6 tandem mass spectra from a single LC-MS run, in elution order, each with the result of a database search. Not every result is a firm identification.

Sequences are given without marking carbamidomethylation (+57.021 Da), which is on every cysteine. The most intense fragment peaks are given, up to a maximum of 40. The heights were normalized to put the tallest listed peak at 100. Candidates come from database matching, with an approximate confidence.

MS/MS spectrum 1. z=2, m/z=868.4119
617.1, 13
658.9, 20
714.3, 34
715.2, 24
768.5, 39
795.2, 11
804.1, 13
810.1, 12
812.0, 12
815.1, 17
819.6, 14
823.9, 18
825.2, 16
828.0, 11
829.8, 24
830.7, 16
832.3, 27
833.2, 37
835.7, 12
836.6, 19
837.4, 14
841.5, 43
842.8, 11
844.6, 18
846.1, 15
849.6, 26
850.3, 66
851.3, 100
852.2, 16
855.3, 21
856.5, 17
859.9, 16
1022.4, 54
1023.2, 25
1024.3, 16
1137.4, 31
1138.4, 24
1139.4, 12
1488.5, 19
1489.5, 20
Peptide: AEGVNKN[Deamidated]SAPEFQDTK
Probability correct: 0.40
Other contenders: n/a
Annotated peaks:
mz,ion
714.3,b7
768.5,y14 2+
833.2,y15 2+
855.3,b9-NH3
1022.4,y9
1023.2,y9 iso1
1137.4,y10
1138.4,y10 iso1
1488.5,b14
1489.5,b14 iso1

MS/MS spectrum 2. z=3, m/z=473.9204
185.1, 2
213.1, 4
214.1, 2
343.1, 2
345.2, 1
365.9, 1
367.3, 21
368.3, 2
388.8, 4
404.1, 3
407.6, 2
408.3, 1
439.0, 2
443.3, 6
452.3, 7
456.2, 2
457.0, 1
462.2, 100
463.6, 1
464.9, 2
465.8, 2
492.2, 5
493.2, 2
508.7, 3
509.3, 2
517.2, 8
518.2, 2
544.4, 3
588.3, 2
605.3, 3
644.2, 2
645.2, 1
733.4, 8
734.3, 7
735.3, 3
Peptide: KWDTISTAIAN[Deamidated]AK
Probability correct: 0.95
Other contenders: n/a
Calculated monoisotopic mass: 1418.7405 Da
Precursor error: -0.8 ppm
Annotated peaks:
mz,ion
388.8,y8 2+
404.1,y4
443.3,b8-H2O 2+
452.3,b8 2+
508.7,b9 2+
517.2,y5
518.2,y5 iso1
644.2,b5
645.2,b5 iso1

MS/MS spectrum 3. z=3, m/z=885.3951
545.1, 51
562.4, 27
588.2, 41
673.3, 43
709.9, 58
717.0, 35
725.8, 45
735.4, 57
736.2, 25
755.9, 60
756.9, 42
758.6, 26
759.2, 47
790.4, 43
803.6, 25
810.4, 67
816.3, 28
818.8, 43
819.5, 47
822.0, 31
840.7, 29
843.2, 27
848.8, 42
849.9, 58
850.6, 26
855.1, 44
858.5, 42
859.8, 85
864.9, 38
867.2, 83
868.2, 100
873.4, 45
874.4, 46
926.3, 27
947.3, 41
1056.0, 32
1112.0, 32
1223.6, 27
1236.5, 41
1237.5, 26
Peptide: LPGYGM[Oxidation]CTNIIN[Deamidated]GGLECGGQGPDTR
Probability correct: 0.30
Other contenders: n/a
Annotated peaks:
mz,ion
545.1,y5
562.4,b10 2+
673.3,y6
709.9,y14 2+
947.3,y9
1236.5,b11
1237.5,b11 iso1

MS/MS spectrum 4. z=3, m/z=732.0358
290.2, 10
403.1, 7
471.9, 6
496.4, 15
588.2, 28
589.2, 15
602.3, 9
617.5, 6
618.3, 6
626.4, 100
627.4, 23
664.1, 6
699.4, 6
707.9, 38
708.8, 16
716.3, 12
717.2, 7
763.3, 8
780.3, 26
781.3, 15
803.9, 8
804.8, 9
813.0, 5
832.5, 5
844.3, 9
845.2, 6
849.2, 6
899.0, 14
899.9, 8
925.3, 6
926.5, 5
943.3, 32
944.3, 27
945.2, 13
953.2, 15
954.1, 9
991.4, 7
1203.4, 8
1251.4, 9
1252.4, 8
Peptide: QIGVN[Deamidated]GPIYPYFQQGQLDR
Probability correct: 0.90
Other contenders: n/a
Calculated monoisotopic mass: 2193.0855 Da
Precursor error: +0.0 ppm
Annotated peaks:
mz,ion
290.2,y2
403.1,y3
496.4,y8 2+
588.2,y5
602.3,b11 2+
626.4,y10 2+
707.9,y11 2+
716.3,y6
717.2,y6 iso1
763.3,b8-NH3
780.3,b8
781.3,b8 iso1
813.0,y13 2+
844.3,y7
845.2,y7 iso1
899.0,y15 2+
925.3,b9-H2O
943.3,b9
953.2,b17 2+
991.4,y8
1203.4,b11
1251.4,y10
1252.4,y10 iso1

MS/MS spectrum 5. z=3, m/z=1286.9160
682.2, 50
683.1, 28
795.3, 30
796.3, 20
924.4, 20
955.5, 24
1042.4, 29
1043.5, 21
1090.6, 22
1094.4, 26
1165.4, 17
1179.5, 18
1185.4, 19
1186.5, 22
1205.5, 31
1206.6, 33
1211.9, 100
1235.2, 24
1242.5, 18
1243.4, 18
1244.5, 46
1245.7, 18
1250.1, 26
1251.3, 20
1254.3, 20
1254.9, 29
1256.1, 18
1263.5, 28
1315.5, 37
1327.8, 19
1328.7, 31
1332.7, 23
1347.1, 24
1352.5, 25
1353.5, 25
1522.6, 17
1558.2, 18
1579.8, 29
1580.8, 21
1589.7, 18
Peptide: LIGPNGEENEIDAPDDSYILDSAENAGLELPYSCR + a sodium ion in place of a proton (+21.982 Da) (site open)
Probability correct: 0.40
Other contenders: n/a
Annotated peaks:
mz,ion
682.2,y5
683.1,y5 iso1
795.3,y6
796.3,y6 iso1
924.4,y7 or b9
1094.4,y9
1165.4,y10
1205.5,y21 2+
1254.3,y22 2+
1263.5,b12-H2O
1347.1,y24 2+
1352.5,b13
1353.5,b13 iso1
1589.7,y28 2+ or b30 2+

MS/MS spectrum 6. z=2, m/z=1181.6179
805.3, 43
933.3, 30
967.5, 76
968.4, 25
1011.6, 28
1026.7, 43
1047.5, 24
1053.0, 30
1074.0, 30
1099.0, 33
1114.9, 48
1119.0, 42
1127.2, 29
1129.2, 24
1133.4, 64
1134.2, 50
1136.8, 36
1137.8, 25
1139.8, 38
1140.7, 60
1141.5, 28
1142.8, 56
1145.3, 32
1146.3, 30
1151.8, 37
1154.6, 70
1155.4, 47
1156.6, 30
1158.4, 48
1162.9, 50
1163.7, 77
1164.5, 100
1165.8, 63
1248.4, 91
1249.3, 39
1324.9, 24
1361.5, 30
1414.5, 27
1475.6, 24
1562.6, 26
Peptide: IDLSPFQSLIN[Deamidated]SLQNTASSVAR
Probability correct: 0.50
Other contenders: IDLSPFQSLINSLQ[Deamidated]NTASSVAR, 0.15
Annotated peaks (best match):
mz,ion
805.3,y8
933.3,y9
967.5,y18 2+
1133.4,y11
1134.2,y11 iso1
1248.4,y12
1249.3,y12 iso1
1361.5,y13

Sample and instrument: Protein digestion was performed with trypsin. The fragments were produced by CID. Fragment masses are of low resolution, good to about 0.5 m/z.